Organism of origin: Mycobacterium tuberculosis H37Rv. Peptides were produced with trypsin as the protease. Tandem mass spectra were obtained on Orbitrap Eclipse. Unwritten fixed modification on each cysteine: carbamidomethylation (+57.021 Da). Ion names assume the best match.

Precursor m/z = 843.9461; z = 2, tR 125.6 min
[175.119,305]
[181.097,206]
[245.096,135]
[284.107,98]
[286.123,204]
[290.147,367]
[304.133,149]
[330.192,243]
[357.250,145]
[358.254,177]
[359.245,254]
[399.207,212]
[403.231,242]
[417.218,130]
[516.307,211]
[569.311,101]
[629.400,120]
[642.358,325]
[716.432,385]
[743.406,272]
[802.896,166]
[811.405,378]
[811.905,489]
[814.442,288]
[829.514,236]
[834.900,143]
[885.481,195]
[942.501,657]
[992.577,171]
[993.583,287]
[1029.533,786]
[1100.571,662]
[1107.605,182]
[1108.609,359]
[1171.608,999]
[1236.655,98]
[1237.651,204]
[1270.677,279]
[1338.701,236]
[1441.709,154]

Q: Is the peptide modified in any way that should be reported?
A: Modifications to report: none.

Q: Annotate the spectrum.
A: 175.119 -> y1 | 286.123 -> b3-18 | 304.133 -> b3 | 399.207 -> b4-18 | 417.218 -> b4 | 569.311 -> b6-18 | 642.358 -> y6 | 743.406 -> y7 | 814.442 -> y8 | 885.481 -> y9 | 942.501 -> y10 | 1029.533 -> y11 | 1100.571 -> y12 | 1171.608 -> y13 | 1270.677 -> y14

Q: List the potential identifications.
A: MATLVAASGAATPADAIR (prob. 99%)

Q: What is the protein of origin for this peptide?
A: Probable transcriptional regulatory protein (Rv0078, O53623), residues 77 to 94.